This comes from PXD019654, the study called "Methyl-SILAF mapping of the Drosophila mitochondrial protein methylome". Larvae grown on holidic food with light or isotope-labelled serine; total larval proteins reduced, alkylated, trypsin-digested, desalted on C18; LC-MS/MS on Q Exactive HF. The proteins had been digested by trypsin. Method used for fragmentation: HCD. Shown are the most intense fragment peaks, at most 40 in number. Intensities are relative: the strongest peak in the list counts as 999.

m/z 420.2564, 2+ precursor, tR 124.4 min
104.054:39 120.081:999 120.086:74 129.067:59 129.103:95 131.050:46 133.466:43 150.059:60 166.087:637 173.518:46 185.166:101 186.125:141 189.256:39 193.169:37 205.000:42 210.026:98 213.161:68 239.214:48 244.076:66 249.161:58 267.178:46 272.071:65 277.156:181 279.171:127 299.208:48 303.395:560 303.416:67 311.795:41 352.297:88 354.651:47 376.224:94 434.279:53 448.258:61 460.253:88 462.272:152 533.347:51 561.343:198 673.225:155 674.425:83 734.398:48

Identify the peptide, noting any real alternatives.
- GKYLVLF (high, 90%)

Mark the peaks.
imm F (120.081), y1+ (166.087), internal-LV-CO (185.166), b2+ (186.125), internal-LV (213.161), internal-YL-CO (249.161), internal-YL (277.156), y2+ (279.171), internal-YLV (376.224), a4+ (434.279), b4+ (462.272), a5+ (533.347), b5+ (561.343), b6+ (674.425)

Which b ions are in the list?
b2, b4, b5 and b6.

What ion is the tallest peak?
mz=120.081; ion=imm F; description=the immonium ion of phenylalanine